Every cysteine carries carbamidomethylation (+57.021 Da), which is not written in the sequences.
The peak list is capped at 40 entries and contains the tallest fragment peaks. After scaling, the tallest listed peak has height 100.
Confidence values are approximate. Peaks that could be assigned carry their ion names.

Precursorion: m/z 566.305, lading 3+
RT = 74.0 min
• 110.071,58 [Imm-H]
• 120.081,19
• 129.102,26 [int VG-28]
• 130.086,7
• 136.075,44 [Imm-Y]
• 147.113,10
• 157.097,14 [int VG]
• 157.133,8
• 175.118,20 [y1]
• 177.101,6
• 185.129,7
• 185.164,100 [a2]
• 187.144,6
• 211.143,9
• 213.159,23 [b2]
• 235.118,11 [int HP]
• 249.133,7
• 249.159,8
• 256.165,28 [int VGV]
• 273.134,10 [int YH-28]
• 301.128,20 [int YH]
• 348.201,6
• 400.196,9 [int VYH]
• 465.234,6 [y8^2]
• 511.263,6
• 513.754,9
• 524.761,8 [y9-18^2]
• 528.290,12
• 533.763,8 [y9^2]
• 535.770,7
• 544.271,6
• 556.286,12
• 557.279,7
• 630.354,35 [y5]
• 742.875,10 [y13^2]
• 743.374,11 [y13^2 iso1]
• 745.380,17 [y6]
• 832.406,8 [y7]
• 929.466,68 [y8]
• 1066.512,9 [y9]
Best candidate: IVGVVYHPSN(deam)NELVR, 0.98
Mods: deamidation on N10; Calculated monoisotopic mass: 1695.8944 Da; Matched intensity: 78%; Bonds covered: 7 of 14; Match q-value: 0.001; Observed mass: 1695.893 Da; Residues whose order the peaks leave open: I1-V2, G3-Y6, N11-V14

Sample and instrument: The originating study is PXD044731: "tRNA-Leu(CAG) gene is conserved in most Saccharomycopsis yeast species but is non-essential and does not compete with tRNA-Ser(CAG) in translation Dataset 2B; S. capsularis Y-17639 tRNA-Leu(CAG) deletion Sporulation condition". The sample originates from Saccharomycopsis capsularis. Recorded for this sample: strain: NRRL Y-17639; genotype: tRNA-Leu(CAG) deletion; material: cells; treatment: sporulation condition; medium: YM agar; time: 24 days at 25 °C. The peptides result from digestion with trypsin. The instrument was Q Exactive, and the fragmentation method was HCD.